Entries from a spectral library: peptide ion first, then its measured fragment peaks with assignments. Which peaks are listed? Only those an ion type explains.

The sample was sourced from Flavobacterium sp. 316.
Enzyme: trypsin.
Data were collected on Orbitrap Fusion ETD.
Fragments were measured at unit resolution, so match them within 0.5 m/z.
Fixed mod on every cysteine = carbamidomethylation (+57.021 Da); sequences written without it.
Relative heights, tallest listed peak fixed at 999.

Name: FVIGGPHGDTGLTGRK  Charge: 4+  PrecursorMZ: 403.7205
m/z = 1041.60, relInt = 68, label = y10
m/z = 905.44, relInt = 103, label = y9 isotope
m/z = 904.49, relInt = 210, label = y9
m/z = 732.48, relInt = 146, label = y7
m/z = 631.45, relInt = 113, label = y6
m/z = 627.05, relInt = 228, label = y13^2+ or b13^2+
m/z = 521.29, relInt = 142, label = y10^2+
m/z = 462.30, relInt = 186, label = y4 isotope
m/z = 461.27, relInt = 445, label = y4
m/z = 443.29, relInt = 82, label = y4-H2O
m/z = 417.33, relInt = 68, label = b4
m/z = 360.19, relInt = 185, label = y3 or b3
m/z = 303.20, relInt = 73, label = y2
m/z = 247.14, relInt = 192, label = b2
m/z = 219.25, relInt = 625, label = a2
m/z = 147.18, relInt = 91, label = y1
m/z = 120.21, relInt = 999, label = Imm-F
P(correct): 0.99

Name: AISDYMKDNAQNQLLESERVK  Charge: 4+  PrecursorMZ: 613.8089
m/z = 1101.79, relInt = 71, label = y9
m/z = 973.60, relInt = 112, label = y8
m/z = 886.64, relInt = 110, label = y15^2+
m/z = 861.47, relInt = 128, label = y7 isotope
m/z = 860.52, relInt = 192, label = y7
m/z = 822.44, relInt = 111, label = y14^2+
m/z = 748.40, relInt = 75, label = y6 isotope
m/z = 747.43, relInt = 288, label = y6
m/z = 672.65, relInt = 27, label = y11^2+
m/z = 618.48, relInt = 190, label = y5
m/z = 608.42, relInt = 34, label = y10^2+
m/z = 487.29, relInt = 53, label = y8^2+
m/z = 402.32, relInt = 68, label = y3
m/z = 185.26, relInt = 162, label = b2
m/z = 157.17, relInt = 999, label = a2
m/z = 136.14, relInt = 234, label = Imm-Y
m/z = 129.14, relInt = 84, label = y1-H2O
P(correct): 0.99

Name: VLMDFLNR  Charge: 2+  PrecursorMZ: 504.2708
m/z = 909.47, relInt = 143, label = y7 isotope
m/z = 908.49, relInt = 194, label = y7
m/z = 796.41, relInt = 442, label = y6 isotope
m/z = 795.40, relInt = 999, label = y6
m/z = 778.48, relInt = 29, label = y6-NH3
m/z = 777.48, relInt = 20, label = y6-H2O
m/z = 665.35, relInt = 153, label = y5 isotope
m/z = 664.38, relInt = 513, label = y5
m/z = 647.33, relInt = 24, label = y5-NH3
m/z = 550.30, relInt = 126, label = y4 isotope
m/z = 549.35, relInt = 510, label = y4
m/z = 531.28, relInt = 44, label = y4-H2O
m/z = 403.36, relInt = 20, label = y3 isotope
m/z = 402.33, relInt = 100, label = y3
m/z = 385.28, relInt = 32, label = y3-NH3
m/z = 289.21, relInt = 68, label = y2
m/z = 272.16, relInt = 82, label = y2-NH3
m/z = 213.13, relInt = 321, label = b2
m/z = 185.18, relInt = 844, label = a2
m/z = 175.13, relInt = 108, label = y1
m/z = 120.25, relInt = 74, label = Imm-F
P(correct): 0.99

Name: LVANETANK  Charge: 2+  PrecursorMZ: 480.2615
m/z = 847.58, relInt = 101, label = y8 isotope
m/z = 846.52, relInt = 196, label = y8
m/z = 748.42, relInt = 124, label = y7 isotope
m/z = 747.40, relInt = 318, label = y7
m/z = 676.31, relInt = 73, label = y6
m/z = 370.33, relInt = 62, label = a4
m/z = 332.20, relInt = 108, label = y3
m/z = 261.28, relInt = 128, label = y2
m/z = 243.28, relInt = 91, label = y2-H2O
m/z = 213.25, relInt = 202, label = b2
m/z = 185.18, relInt = 706, label = a2
m/z = 147.22, relInt = 205, label = y1
m/z = 129.15, relInt = 999, label = y1-H2O
P(correct): 0.99

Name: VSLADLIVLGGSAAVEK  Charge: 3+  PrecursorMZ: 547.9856
m/z = 930.55, relInt = 128, label = y10
m/z = 832.48, relInt = 176, label = y9 isotope
m/z = 831.52, relInt = 482, label = y9
m/z = 811.51, relInt = 113, label = b8
m/z = 719.40, relInt = 269, label = y8 isotope
m/z = 718.40, relInt = 999, label = y8
m/z = 713.46, relInt = 148, label = b7 isotope
m/z = 712.42, relInt = 455, label = b7
m/z = 599.37, relInt = 439, label = b6
m/z = 554.31, relInt = 214, label = b12-H2O^2+
m/z = 486.37, relInt = 113, label = b5
m/z = 482.33, relInt = 429, label = b10-H2O^2+
m/z = 371.22, relInt = 120, label = b4
m/z = 300.18, relInt = 257, label = b3
m/z = 282.20, relInt = 150, label = b3-H2O
m/z = 276.21, relInt = 216, label = y2
m/z = 258.17, relInt = 260, label = y2-H2O
m/z = 187.15, relInt = 170, label = b2
m/z = 159.17, relInt = 111, label = a2
m/z = 147.16, relInt = 103, label = y1
P(correct): 0.99

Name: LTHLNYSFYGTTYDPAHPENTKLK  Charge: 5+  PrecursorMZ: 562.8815
m/z = 1135.65, relInt = 42, label = y10 isotope
m/z = 1134.69, relInt = 49, label = y10
m/z = 977.57, relInt = 30, label = b8 isotope
m/z = 976.59, relInt = 40, label = b8
m/z = 829.46, relInt = 300, label = y7 or b7
m/z = 742.41, relInt = 55, label = b6
m/z = 625.53, relInt = 100, label = y11^2+
m/z = 603.41, relInt = 44, label = y5
m/z = 579.45, relInt = 51, label = b5
m/z = 567.95, relInt = 233, label = y10^2+
m/z = 483.88, relInt = 146, label = y8^2+
m/z = 465.30, relInt = 63, label = b4
m/z = 352.26, relInt = 116, label = b3
m/z = 260.23, relInt = 88, label = y2
m/z = 147.09, relInt = 80, label = y1
m/z = 136.15, relInt = 999, label = Imm-Y
m/z = 129.15, relInt = 128, label = y1-H2O
m/z = 120.26, relInt = 119, label = Imm-F
P(correct): 0.99